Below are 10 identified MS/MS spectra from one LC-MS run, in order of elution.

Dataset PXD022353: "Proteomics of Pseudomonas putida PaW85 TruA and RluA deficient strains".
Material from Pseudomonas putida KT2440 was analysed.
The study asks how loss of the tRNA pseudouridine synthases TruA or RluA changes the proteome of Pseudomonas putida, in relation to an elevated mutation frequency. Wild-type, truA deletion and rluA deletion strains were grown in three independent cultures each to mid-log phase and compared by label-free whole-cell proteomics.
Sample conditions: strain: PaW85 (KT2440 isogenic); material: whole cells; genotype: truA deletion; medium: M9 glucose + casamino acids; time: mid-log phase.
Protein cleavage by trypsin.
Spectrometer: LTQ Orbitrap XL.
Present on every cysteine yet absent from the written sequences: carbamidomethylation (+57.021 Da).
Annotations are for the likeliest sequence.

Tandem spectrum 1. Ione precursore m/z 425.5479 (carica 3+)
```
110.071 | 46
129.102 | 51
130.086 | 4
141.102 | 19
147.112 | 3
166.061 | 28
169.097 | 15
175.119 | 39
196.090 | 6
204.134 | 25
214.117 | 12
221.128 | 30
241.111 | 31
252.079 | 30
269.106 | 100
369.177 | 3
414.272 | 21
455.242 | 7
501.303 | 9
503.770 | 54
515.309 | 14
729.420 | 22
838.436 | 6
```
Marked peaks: 147.112 is y1 +K, 204.134 is y2 +G, 414.272 is y4 +PL, 501.303 is y5 +S, 838.436 is y8 +AEH, 455.242 is y9++ +A, 503.770 is y10++ +P, 269.106 is b2 +MH, 129.102 is y1-H2O, 130.086 is y1-NH3, 241.111 is a2, 141.102 is PA-CO internal, 169.097 is PA internal, 369.177 is PAAE internal, 110.071 is H immonium
Likeliest peptide: MHPAAEHSPLGK, 99%
Organism: Pseudomonas putida

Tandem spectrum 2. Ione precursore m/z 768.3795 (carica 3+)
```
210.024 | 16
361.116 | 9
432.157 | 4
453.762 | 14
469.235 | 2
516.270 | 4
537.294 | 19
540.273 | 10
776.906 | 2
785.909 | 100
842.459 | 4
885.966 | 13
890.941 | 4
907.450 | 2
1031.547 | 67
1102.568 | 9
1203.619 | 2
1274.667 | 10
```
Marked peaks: 1031.547 is y10, 516.270 is y10++, 1102.568 is y11 +A, 1203.619 is y12 +T, 1274.667 is y13 +A, 785.909 is y17++, 842.459 is y18++ +L, 885.966 is y19++ +S, 361.116 is b3 +MDN, 432.157 is b4 +A, 776.906 is y17-H2O++, 469.235 is PAGAAT internal
Likeliest peptide: MDNATSLPAGAATAPAAEKTTASR, 90%
Organism: Pseudomonas putida

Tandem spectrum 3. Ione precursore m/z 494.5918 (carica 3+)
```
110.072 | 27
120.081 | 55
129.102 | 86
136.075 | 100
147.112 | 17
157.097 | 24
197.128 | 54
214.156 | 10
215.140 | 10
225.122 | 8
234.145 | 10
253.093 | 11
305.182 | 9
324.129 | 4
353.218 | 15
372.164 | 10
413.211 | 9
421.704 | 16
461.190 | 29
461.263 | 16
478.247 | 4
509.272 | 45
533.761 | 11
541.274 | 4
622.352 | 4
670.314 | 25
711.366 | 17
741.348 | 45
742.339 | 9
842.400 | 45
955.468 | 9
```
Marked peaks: 147.112 is y1 +K, 413.211 is y3 +HE, 541.274 is y4 +Q, 670.314 is y5 +E, 741.348 is y6 +A, 842.400 is y7 +T, 421.704 is y7++, 955.468 is y8 +L, 478.247 is y8++, 129.102 is y1-H2O, 533.761 is y9-H2O++, 225.122 is b2-NH3, 509.272 is b5-H2O, 622.352 is b6-H2O, 214.156 is a2, 110.072 is H immonium
Likeliest peptide: QLGVELTAEQHEK, 99%
Organism: Pseudomonas putida
Probable second peptide in the scan: DHAHYFSYGVASK (3+), giving 234.145 is y2, 253.093 is b2, 305.182 is y3, 324.129 is b3, 461.190 is b4, 711.366 is y7

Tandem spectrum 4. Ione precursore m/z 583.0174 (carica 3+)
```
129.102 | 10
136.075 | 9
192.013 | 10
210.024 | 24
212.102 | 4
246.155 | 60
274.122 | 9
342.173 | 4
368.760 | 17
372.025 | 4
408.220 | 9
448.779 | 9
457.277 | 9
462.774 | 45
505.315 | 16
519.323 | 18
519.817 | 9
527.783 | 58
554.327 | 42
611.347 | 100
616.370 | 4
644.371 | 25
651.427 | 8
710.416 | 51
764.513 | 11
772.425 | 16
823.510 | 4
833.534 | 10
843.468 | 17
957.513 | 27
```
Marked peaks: 457.277 is y5, 554.327 is y6 +P, 611.347 is y7 +G, 710.416 is y8 +V, 823.510 is y9 +L, 651.427 is b6, 764.513 is b7 +L, 462.774 is b8++ +C, 519.323 is b9++ +L, 129.102 is y1-H2O, 274.122 is LC internal, 408.220 is PPGVG internal
Likeliest peptide: KIRGPVLCLVGPPGVGK, 90%
Organism: Pseudomonas putida

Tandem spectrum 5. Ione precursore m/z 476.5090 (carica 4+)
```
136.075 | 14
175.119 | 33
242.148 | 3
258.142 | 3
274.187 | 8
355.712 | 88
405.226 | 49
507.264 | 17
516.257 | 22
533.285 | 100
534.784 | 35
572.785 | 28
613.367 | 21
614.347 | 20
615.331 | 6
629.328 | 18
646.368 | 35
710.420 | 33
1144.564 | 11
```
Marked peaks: 175.119 is y1 +R, 274.187 is y2 +V, 405.226 is y3 +M, 533.285 is y4 +Q, 646.368 is y5 +L, 507.264 is b10++, 1144.564 is b11 +M, 572.785 is b11++, 629.328 is b12++ +L, 516.257 is y4-NH3, 242.148 is LQ internal
Likeliest peptide: LKKDPTTGDGMLLQMVR, 90%
Organism: Pseudomonas putida

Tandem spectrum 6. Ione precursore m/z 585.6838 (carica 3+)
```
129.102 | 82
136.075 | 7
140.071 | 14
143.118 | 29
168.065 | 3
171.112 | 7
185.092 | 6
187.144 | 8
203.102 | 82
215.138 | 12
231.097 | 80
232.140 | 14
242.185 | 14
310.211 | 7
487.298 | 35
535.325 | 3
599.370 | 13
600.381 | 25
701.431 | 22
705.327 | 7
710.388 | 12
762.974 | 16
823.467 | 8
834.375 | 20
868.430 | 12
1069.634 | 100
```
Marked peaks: 487.298 is y4, 600.381 is y5 +L, 701.431 is y6 +T, 1069.634 is y10, 535.325 is y10++, 599.370 is y11++ +K, 762.974 is y14++ +LTL, 231.097 is b2 +TE, 203.102 is a2, 187.144 is LT-CO internal, 215.138 is LT internal, 242.185 is LK internal
Likeliest peptide: TELTLKPGTLTLAQLR, 90%
Organism: Pseudomonas putida

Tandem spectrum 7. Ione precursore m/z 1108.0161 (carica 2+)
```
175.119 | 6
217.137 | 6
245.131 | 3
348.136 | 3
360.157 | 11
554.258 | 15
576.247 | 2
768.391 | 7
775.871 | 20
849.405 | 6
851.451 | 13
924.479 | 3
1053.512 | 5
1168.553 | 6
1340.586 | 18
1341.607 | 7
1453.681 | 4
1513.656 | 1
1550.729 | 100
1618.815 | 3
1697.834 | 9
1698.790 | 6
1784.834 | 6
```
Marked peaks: 175.119 is y1 +R, 554.258 is y4 +TYD, 768.391 is y6 +TI, 924.479 is y8 +GV, 1053.512 is y9 +E, 1168.553 is y10 +D, 1340.586 is y12 +GD, 1453.681 is y13 +L, 1550.729 is y14 +P, 775.871 is y14++, 849.405 is y15++ +F, 1784.834 is y16 +S, 245.131 is b2 +ML, 360.157 is b3 +D, 217.137 is a2
Likeliest peptide: MLDASFPLGDDEGVTITYDR, 99%
Organism: Pseudomonas putida

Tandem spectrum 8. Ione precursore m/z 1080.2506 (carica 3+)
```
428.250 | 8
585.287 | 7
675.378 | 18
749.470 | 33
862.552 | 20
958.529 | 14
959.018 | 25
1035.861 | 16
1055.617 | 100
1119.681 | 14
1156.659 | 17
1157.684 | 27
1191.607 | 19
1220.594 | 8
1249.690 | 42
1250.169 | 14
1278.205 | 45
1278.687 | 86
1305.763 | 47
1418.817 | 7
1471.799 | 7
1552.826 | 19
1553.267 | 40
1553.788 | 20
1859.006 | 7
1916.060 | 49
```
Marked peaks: 749.470 is y7, 862.552 is y8 +I, 1119.681 is y11 +GTV, 1305.763 is y13 +GE, 1418.817 is y14 +I, 1859.006 is y18, 1916.060 is y19 +G, 958.529 is y19++, 1249.690 is y24++, 1278.205 is y25++ +G, 585.287 is b6, 1055.617 is y21-H2O++
Likeliest peptide: LADGVEVGPWSIVGPDVEIGEGTVIGPHVVLK, 90%
Organism: Pseudomonas putida

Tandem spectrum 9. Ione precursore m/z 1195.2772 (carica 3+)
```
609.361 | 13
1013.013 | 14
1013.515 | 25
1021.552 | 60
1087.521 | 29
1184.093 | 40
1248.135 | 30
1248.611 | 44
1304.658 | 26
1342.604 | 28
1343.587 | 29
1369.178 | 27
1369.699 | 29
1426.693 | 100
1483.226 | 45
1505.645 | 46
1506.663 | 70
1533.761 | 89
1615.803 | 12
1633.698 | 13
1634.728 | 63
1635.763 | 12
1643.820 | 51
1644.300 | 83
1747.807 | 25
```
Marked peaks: 609.361 is y5, 1021.552 is y9, 1013.013 is y19++, 1184.093 is y22++ +NDI, 1248.135 is y23++ +Q, 1304.658 is y24++ +L, 1369.178 is y25++ +E, 1426.693 is y26++ +D, 1483.226 is y27++ +L, 1533.761 is y28++ +T, 1643.820 is y30++ +GY, 1013.515 is y19++ isotope
Likeliest peptide: LAIGYTLDELQNDITGGRTPASFEPSIDYVVTK, 90%
Organism: Pseudomonas putida

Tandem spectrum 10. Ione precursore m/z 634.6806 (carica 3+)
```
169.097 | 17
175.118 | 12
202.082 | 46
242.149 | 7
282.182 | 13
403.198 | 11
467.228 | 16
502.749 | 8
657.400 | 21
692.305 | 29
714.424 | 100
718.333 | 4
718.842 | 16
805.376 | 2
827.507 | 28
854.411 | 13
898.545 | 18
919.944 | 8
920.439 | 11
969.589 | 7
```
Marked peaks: 175.118 is y1 +R, 657.400 is y6, 714.424 is y7 +G, 827.507 is y8 +I, 898.545 is y9 +A, 969.589 is y10 +A, 692.305 is b6, 242.149 is IQ internal
Likeliest peptide: QMFDVAIQAAIGGQIIAR, 90%
Organism: Pseudomonas putida